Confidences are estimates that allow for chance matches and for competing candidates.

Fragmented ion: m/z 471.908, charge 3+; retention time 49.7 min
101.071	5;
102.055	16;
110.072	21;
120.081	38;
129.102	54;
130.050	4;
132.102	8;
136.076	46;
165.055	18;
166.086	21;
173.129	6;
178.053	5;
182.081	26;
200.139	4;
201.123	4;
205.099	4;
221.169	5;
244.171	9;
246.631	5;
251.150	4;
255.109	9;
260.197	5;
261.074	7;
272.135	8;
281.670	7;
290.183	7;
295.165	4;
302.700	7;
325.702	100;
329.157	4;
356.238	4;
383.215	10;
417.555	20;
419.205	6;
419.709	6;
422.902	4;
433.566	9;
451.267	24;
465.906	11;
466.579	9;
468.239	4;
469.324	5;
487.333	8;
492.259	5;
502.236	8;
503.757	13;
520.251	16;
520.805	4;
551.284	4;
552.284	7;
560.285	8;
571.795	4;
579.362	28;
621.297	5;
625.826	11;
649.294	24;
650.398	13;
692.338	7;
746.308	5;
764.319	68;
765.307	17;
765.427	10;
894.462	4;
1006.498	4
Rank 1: DRFTEDAKRLY
ID confidence: 99%
Other contenders: none found
Elemental formula: C62H96N18O20
Calculated mass: 1412.7048 Da
Share of listed intensity explained: 63%
Cleavages seen: 10 of 10
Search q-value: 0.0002
From protein: Alpha-1-antichymotrypsin (SERPINA3, P01011)
Location: 151-161
Measured neutral mass: 1412.702 Da
Residues whose order the peaks leave open: none
Peak identities: 102.055 [immonium E], 120.081 [immonium F], 136.076 [immonium Y], 182.081 [y1], 200.139 [internal-AK], 255.109 [b2-17], 272.135 [b2], 281.670 [y4-17^2], 290.183 [y4^2], 295.165 [y2], 325.702 [y5^2], 356.238 [internal-AKR], 383.215 [y6^2], 419.205 [b3], 433.566 [y10^3], 451.267 [y3], 465.906 [precursor-18^3], 469.324 [internal-AKRL], 492.259 [a4], 502.236 [b4-18], 520.251 [b4], 560.285 [b9^2], 571.795 [y9^2], 579.362 [y4], 621.297 [a5], 649.294 [b5], 650.398 [y5], 746.308 [b6-18], 764.319 [b6], 765.427 [y6], 894.462 [y7]

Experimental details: Sample species: Homo sapiens. The sample: material: prefrontal cortex, sarkosyl-insoluble filament extract; clinical group: FTLD-TDP type C; extract: sarkosyl-insoluble, chymotrypsin digest; fraction: 3. Protease for the digest: chymotrypsin. Which instrument and fragmentation? Q Exactive Plus and HCD.